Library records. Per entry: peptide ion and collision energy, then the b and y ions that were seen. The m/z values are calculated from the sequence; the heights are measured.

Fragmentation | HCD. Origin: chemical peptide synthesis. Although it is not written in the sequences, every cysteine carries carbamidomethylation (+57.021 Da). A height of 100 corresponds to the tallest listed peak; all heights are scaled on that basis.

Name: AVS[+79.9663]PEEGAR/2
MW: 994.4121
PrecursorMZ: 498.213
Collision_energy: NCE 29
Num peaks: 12
171.11 22 b2
175.12 7 y1
246.16 2 y2
303.18 18 y3
329.66 42 y6(2+)
338.11 23 b3
413.16 2 y7(2+)
432.22 31 y4
462.69 2 y8(2+)
561.26 24 y5
658.32 100 y6
825.31 32 y7

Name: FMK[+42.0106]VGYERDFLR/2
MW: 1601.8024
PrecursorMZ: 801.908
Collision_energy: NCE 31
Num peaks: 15
175.12 75 y1
279.12 4 b2
435.27 100 y3
449.22 86 b3
528.27 7 y8(2+)
548.29 5 b4
550.30 6 y4
577.80 5 y9(2+)
662.85 7 y10(2+)
706.40 6 y5
728.37 14 y11(2+)
1055.53 6 y8
1168.55 85 b9
1315.61 5 b10
1428.70 30 b11

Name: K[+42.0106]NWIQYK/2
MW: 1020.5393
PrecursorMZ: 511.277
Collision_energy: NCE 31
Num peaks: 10
147.11 42 y1
285.16 90 b2
310.18 76 y2
438.23 51 y3
471.24 54 b3
551.32 57 y4
584.32 15 b4
712.38 6 b5
737.40 100 y5
851.44 71 y6

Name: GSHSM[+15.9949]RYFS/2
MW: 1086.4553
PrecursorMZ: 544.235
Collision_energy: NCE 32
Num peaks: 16
106.05 9 y1
145.06 7 b2
253.12 13 y2
282.12 41 b3
336.65 17 b6(2+)
369.15 17 b4
418.18 33 b7(2+)
472.21 81 y7(2+)
491.71 30 b8(2+)
515.72 15 y8(2+)
572.28 17 y4
672.29 6 b6
719.32 24 y5
806.35 100 y6
835.35 6 b7
943.41 7 y7

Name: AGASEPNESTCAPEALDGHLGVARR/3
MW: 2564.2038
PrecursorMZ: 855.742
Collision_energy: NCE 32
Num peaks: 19
129.07 12 b2
175.12 17 y1
200.10 15 b3
287.14 10 b4
416.18 10 b5
433.26 34 y8(2+)
558.35 4 y5
582.83 9 y11(2+)
695.88 18 y13(2+)
731.40 13 y14(2+)
811.41 14 y15(2+)
861.94 20 y16(2+)
865.51 48 y8
905.45 31 y17(2+)
969.98 12 y18(2+)
1027.00 16 y19(2+)
1075.52 100 y20(2+)
1183.56 8 y22(2+)
1390.76 4 y13

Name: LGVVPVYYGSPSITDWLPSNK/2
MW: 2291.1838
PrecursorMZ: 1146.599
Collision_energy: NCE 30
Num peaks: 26
171.11 8 b2
261.16 7 y2
270.18 79 b3
348.19 5 y3
369.25 13 b4
445.24 100 y4
466.30 11 b5
558.32 16 y5
565.37 6 b6
728.43 9 b7
744.40 16 y6
859.43 5 y7
864.42 3 y15(2+)
891.50 4 b8
960.48 13 y8
962.48 14 y17(2+)
1012.01 3 y18(2+)
1035.55 1 b10
1073.56 3 y9
1160.59 2 y10
1257.65 30 y11
1344.68 7 y12
1401.70 23 y13
1564.76 12 y14
1727.83 5 y15
1923.95 8 y17

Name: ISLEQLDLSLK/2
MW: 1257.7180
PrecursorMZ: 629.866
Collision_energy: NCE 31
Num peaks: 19
147.11 17 y1
201.12 65 b2
260.20 9 y2
314.21 7 b3
347.23 26 y3
408.74 4 y7(2+)
443.25 11 b4
460.31 28 y4
473.27 4 y8(2+)
529.81 15 y9(2+)
571.31 7 b5
573.32 6 y10(2+)
575.34 37 y5
684.39 4 b6
688.42 50 y6
816.48 78 y7
945.53 100 y8
1058.61 61 y9
1145.64 85 y10